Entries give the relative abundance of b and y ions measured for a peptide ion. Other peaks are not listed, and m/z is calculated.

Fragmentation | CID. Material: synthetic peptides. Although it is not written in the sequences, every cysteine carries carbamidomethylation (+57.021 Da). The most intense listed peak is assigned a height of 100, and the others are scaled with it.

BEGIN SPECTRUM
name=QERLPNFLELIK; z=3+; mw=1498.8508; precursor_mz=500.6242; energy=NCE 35
147.11(9) y(1)
187.14(1) y(3)++
207.61(1) b(3)++
258.11(5) b(2)
260.20(21) y(2)
264.15(1) b(4)++
308.21(14) y(5)++
312.68(6) b(5)++
369.70(12) b(6)++
373.28(42) y(3)
381.74(34) y(6)++
414.21(7) b(3)
443.23(32) b(7)++
487.29(37) y(8)++
499.77(1) b(8)++
502.32(4) y(4)
527.29(12) b(4)
543.83(3) y(9)++
564.30(11) b(9)++
615.41(100) y(5)
620.84(11) b(10)++
621.88(31) y(10)++
624.35(34) b(5)
677.38(15) b(11)++
686.40(15) y(11)++
738.39(7) b(6)
762.48(40) y(6)
876.52(6) y(7)
885.46(2) b(7)
973.57(1) y(8)
1127.58(1) b(9)
1240.67(1) b(10)
1242.76(1) y(10)
END SPECTRUM

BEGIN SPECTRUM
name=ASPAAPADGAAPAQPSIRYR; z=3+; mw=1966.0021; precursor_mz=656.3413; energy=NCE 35
256.13(1) b(3)
327.17(2) b(4)
338.18(1) y(2)
347.70(1) y(5)++
396.23(1) y(6)++
398.20(15) b(5)
460.26(1) y(7)++
494.28(1) y(3)
495.26(1) b(6)
495.78(1) y(8)++
566.29(1) b(7)
579.82(1) y(10)++
615.34(1) y(11)++
681.32(1) b(8)
701.37(1) y(13)++
736.88(1) y(14)++
738.34(1) b(9)
785.41(100) y(15)++
791.45(1) y(6)
809.38(1) b(10)
820.93(16) y(16)++
856.45(7) y(17)++
880.42(1) b(11)
896.95(1) b(19)++
904.97(22) y(18)++
1048.51(1) b(13)
END SPECTRUM

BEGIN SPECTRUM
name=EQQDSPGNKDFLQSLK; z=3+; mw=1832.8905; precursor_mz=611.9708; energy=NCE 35
258.11(1) b(2)
260.20(1) y(2)
294.69(2) y(5)++
347.23(9) y(3)
368.22(33) y(6)++
386.17(1) b(3)
475.29(15) y(4)
489.78(8) y(8)++
501.19(2) b(4)
546.81(3) y(9)++
550.24(1) b(10)++
575.32(4) y(10)++
588.23(26) b(5)
588.37(26) y(5)
623.77(100) b(11)++
623.84(100) y(11)++
667.36(49) y(12)++
680.31(2) b(12)++
724.87(98) y(13)++
735.44(18) y(6)
788.90(78) y(14)++
844.40(1) b(15)++
850.47(12) y(7)
852.93(1) y(15)++
1149.63(1) y(10)
END SPECTRUM

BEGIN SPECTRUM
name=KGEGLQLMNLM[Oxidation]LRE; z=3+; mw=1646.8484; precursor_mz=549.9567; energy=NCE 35
186.12(1) b(2)
209.13(1) y(3)++
243.14(1) b(5)++
282.64(2) y(4)++
304.16(10) y(2)
307.17(4) b(6)++
315.17(1) b(3)
339.19(8) y(5)++
363.71(10) b(7)++
372.19(1) b(4)
396.21(10) y(6)++
417.25(27) y(3)
429.23(15) b(8)++
461.73(6) y(7)++
485.27(11) b(5)
486.25(18) b(9)++
518.27(7) y(8)++
542.79(18) b(10)++
564.28(27) y(4)
582.30(2) y(9)++
613.33(15) b(6)
616.31(23) b(11)++
638.84(1) y(10)++
667.35(1) y(11)++
672.85(7) b(12)++
677.37(15) y(5)
726.41(28) b(7)
750.90(100) b(13)++
760.38(2) y(13)++
791.41(37) y(6)
857.45(10) b(8)
922.45(5) y(7)
971.50(5) b(9)
1035.53(1) y(8)
1084.58(1) b(10)
1163.59(1) y(9)
1276.68(1) y(10)
END SPECTRUM

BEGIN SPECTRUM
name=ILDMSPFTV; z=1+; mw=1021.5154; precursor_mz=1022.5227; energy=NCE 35
342.20(1) b(3)
366.20(2) y(3)
463.26(100) y(4)
550.29(15) y(5)
560.27(13) b(5)
657.33(4) b(6)
681.33(6) y(6)
796.35(10) y(7)
804.40(24) b(7)
905.44(45) b(8)
909.44(2) y(8)
END SPECTRUM

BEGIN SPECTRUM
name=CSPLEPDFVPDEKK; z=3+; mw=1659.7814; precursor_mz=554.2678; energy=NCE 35
248.07(6) b(2)
260.14(1) y(4)++
275.21(2) y(2)
308.67(4) y(5)++
345.12(1) b(3)
358.20(1) y(6)++
404.25(1) y(3)
431.74(3) y(7)++
458.21(1) b(4)
489.25(1) y(8)++
519.28(2) y(4)
537.78(14) y(9)++
587.25(5) b(5)
602.30(3) y(10)++
616.33(19) y(5)
658.84(2) y(11)++
707.37(100) y(12)++
715.40(2) y(6)
750.88(1) y(13)++
757.85(1) b(13)++
799.33(3) b(7)
862.47(1) y(7)
946.40(5) b(8)
977.49(1) y(8)
1045.47(2) b(9)
1074.55(2) y(9)
1203.59(1) y(10)
1257.55(1) b(11)
1386.59(1) b(12)
END SPECTRUM

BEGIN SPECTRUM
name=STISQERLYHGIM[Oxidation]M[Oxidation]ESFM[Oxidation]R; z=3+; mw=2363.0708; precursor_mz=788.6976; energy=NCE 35
235.12(1) y(3)++
278.63(1) y(4)++
302.17(2) b(3)
322.15(2) y(2)
343.15(2) y(5)++
389.20(4) b(4)
416.67(2) y(6)++
458.25(9) b(8)++
469.22(8) y(3)
490.19(12) y(7)++
517.26(6) b(5)
556.25(23) y(4)
575.24(13) y(9)++
608.31(68) b(10)++
636.82(100) b(11)++
643.77(37) y(10)++
646.30(12) b(6)
685.30(23) y(5)
693.36(85) b(12)++
725.30(47) y(11)++
781.84(3) y(12)++
802.41(12) b(7)
832.33(16) y(6)
840.40(7) b(14)++
859.89(23) y(13)++
904.92(39) b(15)++
915.49(63) b(8)
924.42(13) y(14)++
948.43(19) b(16)++
979.37(43) y(7)
1021.97(20) b(17)++
1031.96(91) y(16)++
1078.55(66) b(9)
1088.50(7) y(17)++
1092.45(9) y(8)
1139.03(3) y(18)++
1149.47(36) y(9)
1215.61(54) b(10)
1272.63(5) b(11)
1286.53(10) y(10)
1385.72(8) b(12)
1449.60(1) y(11)
1532.75(1) b(13)
1718.78(1) y(13)
END SPECTRUM

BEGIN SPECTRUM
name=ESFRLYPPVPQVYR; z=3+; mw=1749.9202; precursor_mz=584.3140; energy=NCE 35
169.59(1) y(2)++
175.12(1) y(1)
217.08(1) b(2)
260.63(1) b(4)++
283.16(1) y(4)++
317.17(1) b(5)++
331.68(65) y(5)++
338.18(2) y(2)
364.15(1) b(3)
381.22(2) y(6)++
398.70(8) b(6)++
429.75(1) y(7)++
437.25(6) y(3)
447.23(16) b(7)++
478.27(100) y(8)++
495.76(6) b(8)++
520.25(1) b(4)
545.29(44) b(9)++
559.80(3) y(9)++
565.31(7) y(4)
593.82(1) b(10)++
616.35(4) y(10)++
633.34(1) b(5)
657.85(1) b(11)++
662.36(63) y(5)
694.40(1) y(11)++
707.38(1) b(12)++
761.43(2) y(6)
767.93(1) y(12)++
796.40(36) b(6)
811.45(1) y(13)++
858.48(13) y(7)
893.45(1) b(7)
955.54(11) y(8)
1089.57(17) b(9)
1118.60(1) y(9)
END SPECTRUM

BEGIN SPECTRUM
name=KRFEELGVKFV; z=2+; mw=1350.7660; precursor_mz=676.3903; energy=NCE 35
265.15(5) y(2)
275.17(1) y(5)++
285.20(2) b(2)
345.68(1) b(5)++
393.25(10) y(3)
396.24(1) y(7)++
402.22(1) b(6)++
432.27(2) b(3)
460.76(1) y(8)++
480.27(10) b(8)++
492.32(2) y(4)
534.29(1) y(9)++
544.32(37) b(9)++
549.34(4) y(5)
561.31(7) b(4)
612.34(6) y(10)++
617.85(100) b(10)++
662.42(7) y(6)
690.36(9) b(5)
791.47(3) y(7)
803.44(10) b(6)
860.46(7) b(7)
920.51(1) y(8)
959.53(63) b(8)
1067.58(2) y(9)
1087.63(13) b(9)
1223.68(1) y(10)
1234.69(1) b(10)
END SPECTRUM

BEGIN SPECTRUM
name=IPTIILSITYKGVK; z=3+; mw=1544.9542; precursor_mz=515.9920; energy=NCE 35
147.11(1) y(1)
152.10(1) y(3)++
211.14(7) b(2)
216.15(1) y(4)++
246.18(1) y(2)
297.68(1) y(5)++
303.20(1) y(3)
312.19(1) b(3)
348.21(2) y(6)++
404.75(1) y(7)++
425.28(2) b(4)
431.30(2) y(4)
448.27(4) y(8)++
504.81(7) y(9)++
538.36(2) b(5)
561.35(17) y(10)++
594.36(3) y(5)
617.89(11) y(11)++
650.90(3) b(12)++
651.44(5) b(6)
668.42(53) y(12)++
695.41(4) y(6)
700.43(3) b(13)++
716.94(100) y(13)++
738.48(1) b(7)
808.49(1) y(7)
851.56(1) b(8)
895.52(2) y(8)
952.61(1) b(9)
1008.61(1) y(9)
1121.69(1) y(10)
1234.78(1) y(11)
1300.79(1) b(12)
1335.82(1) y(12)
END SPECTRUM

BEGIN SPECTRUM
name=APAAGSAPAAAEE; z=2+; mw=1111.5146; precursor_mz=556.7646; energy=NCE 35
169.10(1) b(2)
240.13(2) b(3)
277.10(28) y(2)
311.17(4) b(4)
348.14(30) y(3)
368.19(2) b(5)
419.18(48) y(4)
455.22(8) b(6)
490.21(1) y(5)
526.26(53) b(7)
587.27(57) y(6)
623.31(1) b(8)
658.30(9) y(7)
694.35(23) b(9)
745.34(1) y(8)
765.39(74) b(10)
802.36(6) y(9)
836.43(100) b(11)
873.39(3) y(10)
944.43(1) y(11)
965.47(90) b(12)
END SPECTRUM

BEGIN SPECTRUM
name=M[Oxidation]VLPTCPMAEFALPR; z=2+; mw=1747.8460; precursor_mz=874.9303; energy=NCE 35
247.11(2) b(2)
272.17(7) y(2)
360.20(29) b(3)
385.26(6) y(3)
402.22(1) y(7)++
456.29(3) y(4)
457.25(4) b(4)
467.74(1) y(8)++
516.27(1) y(9)++
558.30(2) b(5)
596.29(2) y(10)++
603.36(7) y(5)
695.34(63) y(12)++
718.33(11) b(6)
732.40(5) y(6)
751.88(26) y(13)++
801.41(1) y(14)++
803.44(3) y(7)
815.38(1) b(7)
934.48(1) y(8)
946.42(1) b(8)
1017.46(3) b(9)
1031.53(25) y(9)
1146.50(5) b(10)
1191.56(8) y(10)
1292.61(3) y(11)
1293.57(27) b(11)
1364.60(8) b(12)
1389.67(100) y(12)
1477.69(18) b(13)
1502.75(6) y(13)
1574.74(1) b(14)
END SPECTRUM